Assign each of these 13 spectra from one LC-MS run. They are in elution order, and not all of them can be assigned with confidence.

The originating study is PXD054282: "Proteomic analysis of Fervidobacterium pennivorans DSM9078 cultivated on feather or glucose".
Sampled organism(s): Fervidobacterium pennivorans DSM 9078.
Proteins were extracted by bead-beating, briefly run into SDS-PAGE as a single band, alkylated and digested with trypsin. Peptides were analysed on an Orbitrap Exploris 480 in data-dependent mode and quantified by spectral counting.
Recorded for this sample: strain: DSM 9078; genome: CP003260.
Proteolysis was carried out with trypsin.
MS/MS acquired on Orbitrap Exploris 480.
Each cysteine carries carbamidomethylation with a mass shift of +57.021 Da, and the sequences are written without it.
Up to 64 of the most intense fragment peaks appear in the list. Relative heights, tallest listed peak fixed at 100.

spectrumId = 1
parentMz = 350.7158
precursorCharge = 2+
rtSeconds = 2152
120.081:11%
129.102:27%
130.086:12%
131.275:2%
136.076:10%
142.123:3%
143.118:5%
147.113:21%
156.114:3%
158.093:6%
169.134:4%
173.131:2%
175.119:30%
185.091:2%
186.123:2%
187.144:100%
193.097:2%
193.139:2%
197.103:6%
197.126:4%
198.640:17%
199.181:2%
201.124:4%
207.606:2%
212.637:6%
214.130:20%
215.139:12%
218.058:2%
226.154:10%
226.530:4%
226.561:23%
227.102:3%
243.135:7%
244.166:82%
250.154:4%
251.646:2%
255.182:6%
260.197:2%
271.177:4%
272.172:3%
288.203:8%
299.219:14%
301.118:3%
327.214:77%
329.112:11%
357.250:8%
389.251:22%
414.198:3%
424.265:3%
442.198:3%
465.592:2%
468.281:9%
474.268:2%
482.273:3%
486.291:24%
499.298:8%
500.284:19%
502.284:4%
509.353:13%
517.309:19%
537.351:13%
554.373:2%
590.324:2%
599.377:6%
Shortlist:
1. TITGLVP, probability 0.40
2. anything else, probability 0.60
Assignments: 187.144 [a2]; 197.126 [b2-H2O]; 215.139 [b2]; 468.281 [b5-H2O]; 486.291 [b5]; 599.377 [y6]

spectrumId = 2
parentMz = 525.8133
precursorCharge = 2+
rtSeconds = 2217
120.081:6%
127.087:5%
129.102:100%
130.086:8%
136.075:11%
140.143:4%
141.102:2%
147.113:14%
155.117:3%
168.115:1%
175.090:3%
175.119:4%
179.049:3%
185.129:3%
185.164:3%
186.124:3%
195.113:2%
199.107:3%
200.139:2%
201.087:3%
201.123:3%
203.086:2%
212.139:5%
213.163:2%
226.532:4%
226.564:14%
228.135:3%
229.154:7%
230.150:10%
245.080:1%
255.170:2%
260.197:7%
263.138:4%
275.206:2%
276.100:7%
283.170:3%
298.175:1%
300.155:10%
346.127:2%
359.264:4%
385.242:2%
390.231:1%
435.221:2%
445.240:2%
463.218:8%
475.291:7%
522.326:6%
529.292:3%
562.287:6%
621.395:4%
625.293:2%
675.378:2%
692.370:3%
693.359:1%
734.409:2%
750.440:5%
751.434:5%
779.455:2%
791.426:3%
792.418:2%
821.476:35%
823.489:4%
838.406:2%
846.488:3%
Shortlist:
1. TKAEVYVLK, probability 0.99
Assignments: 129.102 [y1-H2O]; 130.086 [y1-NH3]; 136.075 [Y immonium]; 147.113 [y1]; 212.139 [b2-H2O]; 230.150 [b2]; 260.197 [y2]; 300.155 [internal AEV]; 359.264 [y3]; 463.218 [internal AEVY]; 475.291 [y8++]; 522.326 [y4]; 529.292 [b5]; 621.395 [y5]; 692.370 [b6]; 750.440 [y6]; 791.426 [b7]; 821.476 [y7]

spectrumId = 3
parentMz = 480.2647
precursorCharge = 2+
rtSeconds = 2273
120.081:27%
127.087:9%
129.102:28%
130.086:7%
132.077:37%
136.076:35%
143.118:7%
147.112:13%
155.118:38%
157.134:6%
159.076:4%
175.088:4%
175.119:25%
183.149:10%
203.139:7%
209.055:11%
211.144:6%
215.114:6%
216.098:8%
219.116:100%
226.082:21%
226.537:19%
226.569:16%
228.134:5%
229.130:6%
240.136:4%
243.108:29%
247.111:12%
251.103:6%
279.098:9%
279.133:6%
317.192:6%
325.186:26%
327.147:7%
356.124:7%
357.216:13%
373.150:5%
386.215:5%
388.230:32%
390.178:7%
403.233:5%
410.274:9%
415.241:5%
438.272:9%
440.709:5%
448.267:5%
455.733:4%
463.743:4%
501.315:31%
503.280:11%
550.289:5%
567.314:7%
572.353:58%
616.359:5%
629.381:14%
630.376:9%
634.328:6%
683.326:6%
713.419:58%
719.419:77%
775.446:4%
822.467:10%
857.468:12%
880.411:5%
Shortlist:
1. M(ox)VPLNIEK, probability 0.65
2. anything else, probability 0.35
Assignments: 129.102 [y1-H2O]; 130.086 [y1-NH3]; 147.112 [y1]; 219.116 [a2]; 247.111 [b2]; 325.186 [internal PLN]; 357.216 [y6++]; 438.272 [internal PLNI]; 448.267 [parent-CH4SO++]; 503.280 [y4]; 567.314 [internal PLNIE]; 616.359 [y5]; 713.419 [y6]

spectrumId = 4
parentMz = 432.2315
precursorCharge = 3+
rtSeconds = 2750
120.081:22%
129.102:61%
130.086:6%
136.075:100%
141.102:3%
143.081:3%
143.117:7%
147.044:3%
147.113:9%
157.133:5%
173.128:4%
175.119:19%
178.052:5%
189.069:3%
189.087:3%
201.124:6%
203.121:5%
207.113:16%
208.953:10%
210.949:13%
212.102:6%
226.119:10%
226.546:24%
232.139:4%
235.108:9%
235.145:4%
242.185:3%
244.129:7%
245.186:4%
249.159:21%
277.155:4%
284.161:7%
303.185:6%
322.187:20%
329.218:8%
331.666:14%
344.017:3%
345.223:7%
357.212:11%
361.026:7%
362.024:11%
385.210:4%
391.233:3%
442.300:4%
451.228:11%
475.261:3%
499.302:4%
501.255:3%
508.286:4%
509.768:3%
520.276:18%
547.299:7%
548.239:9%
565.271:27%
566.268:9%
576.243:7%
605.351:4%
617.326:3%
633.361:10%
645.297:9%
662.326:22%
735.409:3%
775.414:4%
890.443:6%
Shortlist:
1. YIKDIPNEFR, probability 0.99
Assignments: 120.081 [F immonium]; 136.075 [Y immonium]; 175.119 [y1]; 212.102 [internal PN]; 226.119 [y3++]; 242.185 [internal IK]; 244.129 [internal KD]; 249.159 [a2]; 277.155 [b2]; 322.187 [y2]; 331.666 [y5++]; 357.212 [internal IKD]; 451.228 [y3]; 501.255 [y8-NH3++]; 509.768 [y8++]; 520.276 [b4]; 565.271 [y4]; 633.361 [b5]; 645.297 [y5-NH3]; 662.326 [y5]; 775.414 [y6]; 890.443 [y7]

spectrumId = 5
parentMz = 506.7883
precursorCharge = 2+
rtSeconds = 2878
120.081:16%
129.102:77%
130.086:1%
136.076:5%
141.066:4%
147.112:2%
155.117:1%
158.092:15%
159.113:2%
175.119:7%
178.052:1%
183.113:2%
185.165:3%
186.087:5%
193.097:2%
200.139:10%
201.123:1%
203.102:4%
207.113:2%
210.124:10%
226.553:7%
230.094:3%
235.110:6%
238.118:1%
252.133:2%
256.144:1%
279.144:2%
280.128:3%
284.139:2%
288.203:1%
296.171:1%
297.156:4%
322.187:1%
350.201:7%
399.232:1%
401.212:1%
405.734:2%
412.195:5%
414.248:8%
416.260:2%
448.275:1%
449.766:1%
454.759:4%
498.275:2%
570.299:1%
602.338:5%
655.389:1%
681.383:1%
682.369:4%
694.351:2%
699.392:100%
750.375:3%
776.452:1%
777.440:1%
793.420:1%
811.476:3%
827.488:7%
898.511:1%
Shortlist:
1. NAKPWQIR, probability 0.99
Assignments: 158.092 [a2]; 175.119 [y1]; 186.087 [b2]; 200.139 [internal AK]; 256.144 [internal PW-CO]; 284.139 [internal PW]; 288.203 [y2]; 296.171 [b3-H2O]; 297.156 [b3-NH3]; 350.201 [y5++]; 399.232 [y3-NH3]; 405.734 [y6-NH3++]; 412.195 [internal PWQ]; 414.248 [y6++]; 416.260 [y3]; 449.766 [y7++]; 498.275 [parent-NH3++]; 602.338 [y4]; 682.369 [y5-NH3]; 699.392 [y5]; 827.488 [y6]

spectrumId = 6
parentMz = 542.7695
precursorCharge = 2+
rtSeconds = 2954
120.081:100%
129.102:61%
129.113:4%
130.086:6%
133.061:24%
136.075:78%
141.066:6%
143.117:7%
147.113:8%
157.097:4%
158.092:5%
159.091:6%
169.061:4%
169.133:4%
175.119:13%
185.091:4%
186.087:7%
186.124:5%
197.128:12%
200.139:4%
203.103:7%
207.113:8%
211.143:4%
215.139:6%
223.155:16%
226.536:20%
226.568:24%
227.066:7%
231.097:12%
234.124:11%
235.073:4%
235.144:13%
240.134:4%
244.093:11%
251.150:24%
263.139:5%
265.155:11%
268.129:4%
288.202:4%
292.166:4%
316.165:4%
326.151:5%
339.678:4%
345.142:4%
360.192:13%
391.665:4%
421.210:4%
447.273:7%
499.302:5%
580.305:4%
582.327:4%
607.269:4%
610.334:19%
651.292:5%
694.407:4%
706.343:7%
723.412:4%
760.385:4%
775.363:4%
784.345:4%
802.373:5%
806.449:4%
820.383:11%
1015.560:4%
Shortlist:
1. YKEEGVNFV, probability 0.65
2. anything else, probability 0.35
Assignments: 120.081 [F immonium]; 136.075 [Y immonium]; 265.155 [y2]; 292.166 [b2]; 421.210 [b3]; 607.269 [b5]; 706.343 [b6]; 775.363 [y7-H2O]; 802.373 [b7-H2O]; 820.383 [b7]

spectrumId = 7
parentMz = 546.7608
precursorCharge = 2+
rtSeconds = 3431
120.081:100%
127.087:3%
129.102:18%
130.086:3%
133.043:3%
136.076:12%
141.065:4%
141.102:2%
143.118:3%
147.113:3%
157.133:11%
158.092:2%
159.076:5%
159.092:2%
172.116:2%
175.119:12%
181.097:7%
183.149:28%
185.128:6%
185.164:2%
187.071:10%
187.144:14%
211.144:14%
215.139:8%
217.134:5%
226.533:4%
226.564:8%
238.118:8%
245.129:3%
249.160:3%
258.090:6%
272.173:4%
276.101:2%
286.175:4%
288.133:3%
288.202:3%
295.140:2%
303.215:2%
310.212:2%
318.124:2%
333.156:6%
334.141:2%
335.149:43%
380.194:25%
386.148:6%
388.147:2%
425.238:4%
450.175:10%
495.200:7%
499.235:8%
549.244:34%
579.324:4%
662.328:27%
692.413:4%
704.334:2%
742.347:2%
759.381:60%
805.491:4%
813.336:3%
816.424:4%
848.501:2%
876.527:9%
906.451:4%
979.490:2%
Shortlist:
1. ADFPIVDCR, probability 0.99
Assignments: 120.081 [F immonium]; 133.043 [C(cam) immonium]; 158.092 [y1-NH3]; 159.076 [a2]; 175.119 [y1]; 183.149 [internal PI-CO]; 187.071 [b2]; 211.144 [internal PI]; 217.134 [internal FP-CO]; 245.129 [internal FP]; 310.212 [internal PIV]; 318.124 [y2-NH3]; 334.141 [b3]; 335.149 [y2]; 380.194 [y6++]; 425.238 [internal PIVD]; 450.175 [y3]; 549.244 [y4]; 662.328 [y5]; 742.347 [y6-NH3]; 759.381 [y6]; 906.451 [y7]

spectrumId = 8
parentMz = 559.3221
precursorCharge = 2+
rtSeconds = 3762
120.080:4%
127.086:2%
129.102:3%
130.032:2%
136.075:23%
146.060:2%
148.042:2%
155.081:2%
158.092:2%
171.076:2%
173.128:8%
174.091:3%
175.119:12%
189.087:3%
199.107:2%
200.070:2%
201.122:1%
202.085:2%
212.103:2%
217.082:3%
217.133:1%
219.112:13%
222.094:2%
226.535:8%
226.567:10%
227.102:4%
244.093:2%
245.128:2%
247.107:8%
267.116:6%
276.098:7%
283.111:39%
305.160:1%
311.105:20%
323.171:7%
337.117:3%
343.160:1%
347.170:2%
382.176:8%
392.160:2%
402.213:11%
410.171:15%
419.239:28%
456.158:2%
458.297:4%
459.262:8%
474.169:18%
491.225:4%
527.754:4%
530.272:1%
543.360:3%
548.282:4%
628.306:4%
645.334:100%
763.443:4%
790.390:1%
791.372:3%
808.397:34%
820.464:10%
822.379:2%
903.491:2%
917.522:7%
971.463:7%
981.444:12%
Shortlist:
1. SIPGGYAIALR, probability 0.80
2. anything else, probability 0.20
Assignments: 136.075 [Y immonium]; 158.092 [y1-NH3]; 173.128 [a2]; 175.119 [y1]; 201.122 [b2]; 459.262 [y9++]; 543.360 [y5]; 628.306 [b7-H2O]; 763.443 [y7]; 820.464 [y8]; 917.522 [y9]

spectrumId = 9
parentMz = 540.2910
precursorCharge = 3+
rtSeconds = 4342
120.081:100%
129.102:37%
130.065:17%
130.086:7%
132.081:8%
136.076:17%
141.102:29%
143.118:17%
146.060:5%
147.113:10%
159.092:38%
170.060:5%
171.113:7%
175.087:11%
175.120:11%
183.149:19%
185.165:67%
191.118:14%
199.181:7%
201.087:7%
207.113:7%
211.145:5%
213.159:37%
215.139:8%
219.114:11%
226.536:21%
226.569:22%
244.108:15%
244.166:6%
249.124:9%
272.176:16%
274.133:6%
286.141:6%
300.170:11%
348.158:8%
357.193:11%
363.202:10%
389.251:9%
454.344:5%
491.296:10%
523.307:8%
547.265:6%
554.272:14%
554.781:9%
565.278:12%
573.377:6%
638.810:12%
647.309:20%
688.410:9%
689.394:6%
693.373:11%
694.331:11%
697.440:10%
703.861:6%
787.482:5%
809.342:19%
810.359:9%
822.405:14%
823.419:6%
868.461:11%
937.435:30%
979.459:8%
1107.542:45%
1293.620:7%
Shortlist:
1. VIIWGIDEW(ox)STRK, probability 0.90
Assignments: 129.102 [y1-H2O]; 130.086 [y1-NH3]; 147.113 [y1]; 159.092 [W immonium]; 185.165 [a2]; 213.159 [b2]; 286.141 [internal GID]; 357.193 [internal IWG]; 491.296 [y4]; 547.265 [internal W(ox)STR]; 554.272 [y9++]; 638.810 [y10-NH3++]; 647.309 [y10++]; 693.373 [y5]; 703.861 [y11++]; 822.405 [y6]; 937.435 [y7]; 1107.542 [y9]; 1293.620 [y10]

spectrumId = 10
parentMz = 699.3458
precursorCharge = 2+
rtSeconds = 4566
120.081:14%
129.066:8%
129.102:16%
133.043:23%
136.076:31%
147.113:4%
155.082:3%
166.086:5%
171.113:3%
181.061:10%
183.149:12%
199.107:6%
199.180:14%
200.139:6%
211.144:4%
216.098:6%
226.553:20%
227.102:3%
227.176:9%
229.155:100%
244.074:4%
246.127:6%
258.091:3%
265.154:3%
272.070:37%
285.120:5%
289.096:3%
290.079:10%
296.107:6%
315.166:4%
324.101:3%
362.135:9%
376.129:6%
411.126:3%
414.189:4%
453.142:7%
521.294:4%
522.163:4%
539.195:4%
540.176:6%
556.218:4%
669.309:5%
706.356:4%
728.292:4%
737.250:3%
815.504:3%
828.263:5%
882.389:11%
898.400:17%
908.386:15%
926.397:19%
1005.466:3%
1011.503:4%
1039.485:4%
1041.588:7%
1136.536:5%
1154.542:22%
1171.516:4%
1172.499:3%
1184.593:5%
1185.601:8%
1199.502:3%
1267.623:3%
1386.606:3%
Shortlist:
1. AKDPFFGNQQVF, probability 0.80
2. anything else, probability 0.20
Assignments: 120.081 [F immonium]; 166.086 [y1]; 200.139 [b2]; 265.154 [y2]; 315.166 [b3]; 706.356 [b6]

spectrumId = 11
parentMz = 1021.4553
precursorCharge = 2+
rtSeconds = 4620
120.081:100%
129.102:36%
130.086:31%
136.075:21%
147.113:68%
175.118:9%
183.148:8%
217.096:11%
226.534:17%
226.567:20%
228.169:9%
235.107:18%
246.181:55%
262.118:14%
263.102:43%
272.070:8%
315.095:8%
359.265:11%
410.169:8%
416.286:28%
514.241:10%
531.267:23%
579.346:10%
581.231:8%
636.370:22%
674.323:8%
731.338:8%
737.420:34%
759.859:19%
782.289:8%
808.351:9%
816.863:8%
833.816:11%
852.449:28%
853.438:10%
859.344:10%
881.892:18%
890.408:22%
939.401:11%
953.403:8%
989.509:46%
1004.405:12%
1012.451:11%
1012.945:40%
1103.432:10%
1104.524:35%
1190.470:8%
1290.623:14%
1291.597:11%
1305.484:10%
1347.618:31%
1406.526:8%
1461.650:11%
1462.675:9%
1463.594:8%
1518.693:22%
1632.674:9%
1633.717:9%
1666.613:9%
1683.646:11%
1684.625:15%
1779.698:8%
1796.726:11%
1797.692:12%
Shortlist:
1. FDFNGNGWDHDTGYGLVK, probability 0.99
Assignments: 120.081 [F immonium]; 129.102 [y1-H2O]; 130.086 [y1-NH3]; 136.075 [Y immonium]; 147.113 [y1]; 228.169 [y2-H2O]; 235.107 [a2]; 246.181 [y2]; 262.118 [internal FN]; 263.102 [b2]; 359.265 [y3]; 410.169 [b3]; 416.286 [y4]; 579.346 [y5]; 581.231 [b5]; 636.370 [y6]; 674.323 [y12++]; 731.338 [y13++]; 737.420 [y7]; 759.859 [y14++]; 808.351 [y15-NH3++]; 816.863 [y15++]; 833.816 [b15-NH3++]; 852.449 [y8]; 881.892 [y16-NH3++]; 890.408 [y16++]; 939.401 [b17-H2O++]; 989.509 [y9]; 1012.451 [parent-H2O++]; 1012.945 [parent-NH3++]; 1104.524 [y10]; 1190.470 [b10]; 1290.623 [y11]; 1305.484 [b11]; 1347.618 [y12]; 1406.526 [b12]; 1461.650 [y13]; 1518.693 [y14]; 1666.613 [b15-NH3]; 1683.646 [b15]; 1779.698 [b16-NH3]; 1796.726 [b16]

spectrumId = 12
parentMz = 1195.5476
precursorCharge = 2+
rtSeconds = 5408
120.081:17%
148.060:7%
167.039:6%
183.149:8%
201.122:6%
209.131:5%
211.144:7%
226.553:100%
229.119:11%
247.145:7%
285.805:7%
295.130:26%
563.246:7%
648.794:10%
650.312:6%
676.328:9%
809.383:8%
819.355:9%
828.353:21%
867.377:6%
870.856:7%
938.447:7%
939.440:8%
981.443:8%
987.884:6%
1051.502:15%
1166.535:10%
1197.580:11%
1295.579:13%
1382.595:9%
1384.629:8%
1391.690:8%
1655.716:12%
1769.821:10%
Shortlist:
1. AIVEHGSDELDESSEGLVEVFE, probability 0.90
Assignments: 120.081 [F immonium]; 148.060 [y1]; 295.130 [y2]; 676.328 [b7-H2O]; 809.383 [b8]; 819.355 [b16-H2O++]; 828.353 [b16++]; 1051.502 [b10]; 1166.535 [b11]; 1295.579 [b12]; 1382.595 [b13]; 1655.716 [b16]

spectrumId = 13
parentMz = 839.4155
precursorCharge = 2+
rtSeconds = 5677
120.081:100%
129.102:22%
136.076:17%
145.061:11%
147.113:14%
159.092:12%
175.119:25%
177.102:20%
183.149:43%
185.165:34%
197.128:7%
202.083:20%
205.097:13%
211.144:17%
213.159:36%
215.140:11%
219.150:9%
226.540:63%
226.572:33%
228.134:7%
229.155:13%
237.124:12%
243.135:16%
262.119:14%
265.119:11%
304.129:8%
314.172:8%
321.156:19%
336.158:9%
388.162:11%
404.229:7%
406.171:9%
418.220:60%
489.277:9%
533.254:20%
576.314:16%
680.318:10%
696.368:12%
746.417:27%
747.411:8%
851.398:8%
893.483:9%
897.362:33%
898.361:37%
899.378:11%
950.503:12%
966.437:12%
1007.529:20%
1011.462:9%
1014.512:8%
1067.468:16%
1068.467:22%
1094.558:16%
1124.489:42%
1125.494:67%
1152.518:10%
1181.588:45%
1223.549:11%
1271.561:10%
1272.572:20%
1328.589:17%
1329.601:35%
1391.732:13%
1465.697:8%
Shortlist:
1. LVIEAWDNGFEAWK, probability 0.85
2. anything else, probability 0.15
Assignments: 120.081 [F immonium]; 129.102 [y1-H2O]; 147.113 [y1]; 159.092 [W immonium]; 185.165 [a2]; 213.159 [b2]; 404.229 [y3]; 851.398 [y7]; 966.437 [y8]; 1152.518 [y9]; 1223.549 [y10]; 1465.697 [y12]